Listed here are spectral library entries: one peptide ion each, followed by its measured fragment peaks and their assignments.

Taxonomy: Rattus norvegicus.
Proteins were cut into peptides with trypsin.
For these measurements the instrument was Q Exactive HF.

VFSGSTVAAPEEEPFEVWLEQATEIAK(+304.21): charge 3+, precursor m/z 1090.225
[120.081:107] imm. F
[138.055:150]
[159.092:193] imm. W
[204.087:109]
[230.170:66]
[356.145:68] internal-PEE
[374.172:201] internal-EPF
[414.198:76]
[451.320:744] y1
[473.239:143] internal-PFEV
[485.187:200] internal-PEEE
[522.357:999] y2
[543.255:74]
[556.271:86]
[561.267:97] b6-H2O
[635.441:545] y3
[660.335:77] b7-H2O
[678.346:62] b7
[703.339:96]
[731.373:95] b8-H2O
[749.382:87] b8
[764.484:261] y4
[772.403:80] internal-PFEVWL
[784.400:72]
[802.410:164] b9-H2O
[820.420:168] b9
[858.350:222]
[865.531:531] y5
[901.447:70]
[936.568:248] y6
[957.419:263]
[1064.628:136] y7
[1143.500:102]
[1193.671:158] y8
[1256.583:83]
[1304.599:65] b13
[1306.755:98] y9
[1385.626:67]
[1492.834:89] y10
[2178.985:110]
ID confidence: 99%